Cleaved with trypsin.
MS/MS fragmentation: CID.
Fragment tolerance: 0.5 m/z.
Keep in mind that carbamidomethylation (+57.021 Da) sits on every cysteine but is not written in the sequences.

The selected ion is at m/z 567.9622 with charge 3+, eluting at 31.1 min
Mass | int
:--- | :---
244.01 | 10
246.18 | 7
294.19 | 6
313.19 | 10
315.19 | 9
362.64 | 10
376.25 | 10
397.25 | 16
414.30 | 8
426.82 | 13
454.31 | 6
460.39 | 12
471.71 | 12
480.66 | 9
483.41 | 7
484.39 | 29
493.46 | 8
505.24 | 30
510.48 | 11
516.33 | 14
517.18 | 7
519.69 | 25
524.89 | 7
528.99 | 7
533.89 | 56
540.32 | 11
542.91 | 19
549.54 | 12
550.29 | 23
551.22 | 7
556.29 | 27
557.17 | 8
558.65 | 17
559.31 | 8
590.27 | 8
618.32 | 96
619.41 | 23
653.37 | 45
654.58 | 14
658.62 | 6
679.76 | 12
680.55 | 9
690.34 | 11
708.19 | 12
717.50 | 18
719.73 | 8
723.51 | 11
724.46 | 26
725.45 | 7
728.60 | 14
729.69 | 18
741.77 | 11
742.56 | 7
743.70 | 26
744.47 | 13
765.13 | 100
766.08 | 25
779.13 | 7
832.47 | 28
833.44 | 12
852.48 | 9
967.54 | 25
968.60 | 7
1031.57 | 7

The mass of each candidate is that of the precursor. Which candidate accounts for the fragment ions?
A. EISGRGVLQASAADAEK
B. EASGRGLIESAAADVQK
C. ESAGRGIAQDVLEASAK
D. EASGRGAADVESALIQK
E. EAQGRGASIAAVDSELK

C: ESAGRGIAQDVLEASAK.

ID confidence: 99%
Ion assignments: 376.25: y4 | 505.24: y5 +E | 618.32: y6 +L | 717.50: y7 +V | 832.47: y8 +D | 1031.57: y10 +AQ | 516.33: y10++ | 708.19: y14++ | 743.70: y15++ +A | 493.46: b10++ | 542.91: b11++ +V | 540.32: b6-H2O | 653.37: b7-H2O | 852.48: b9-H2O | 426.82: b9-H2O++ | 484.39: b10-H2O++ | 533.89: b11-H2O++ | 690.34: b14-H2O++ | 619.41: y6 isotope | 833.44: y8 isotope